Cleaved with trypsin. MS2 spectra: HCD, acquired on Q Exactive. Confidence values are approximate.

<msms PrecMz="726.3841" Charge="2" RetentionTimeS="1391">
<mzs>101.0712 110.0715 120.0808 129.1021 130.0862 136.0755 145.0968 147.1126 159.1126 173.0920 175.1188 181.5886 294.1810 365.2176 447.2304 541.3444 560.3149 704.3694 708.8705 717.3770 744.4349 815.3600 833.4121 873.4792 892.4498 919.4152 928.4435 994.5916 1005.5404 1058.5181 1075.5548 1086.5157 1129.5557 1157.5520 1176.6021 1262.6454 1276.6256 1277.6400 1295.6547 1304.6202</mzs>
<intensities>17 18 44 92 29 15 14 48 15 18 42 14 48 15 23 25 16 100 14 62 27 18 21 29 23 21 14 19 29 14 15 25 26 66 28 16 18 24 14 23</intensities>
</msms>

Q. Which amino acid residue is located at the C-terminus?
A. R = arginine.

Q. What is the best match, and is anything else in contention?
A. {"TASYREALISQGR": "very high, 99%"}

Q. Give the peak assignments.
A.
ion	m/z
y1+	175.1188
y4+	447.2304
y5+	560.3149
y7+	744.4349
y8+	873.4792
b2+	173.0920
b8+	892.4498
b9+	1005.5404
b12+	1277.6400
y11-NH3+	1262.6454
a2+	145.0968
prec-H2O++	717.3770
imm Q	101.0712
imm Y	136.0755

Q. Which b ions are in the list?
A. b2, b8, b9 and b12.

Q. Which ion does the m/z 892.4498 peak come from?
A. m/z 892.4498 is b8+: the first 8 residues (TASYREAL), charge 1+.

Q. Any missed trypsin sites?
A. 1 missed: after R5.

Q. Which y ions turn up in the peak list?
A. y1, y4, y5, y7 and y8.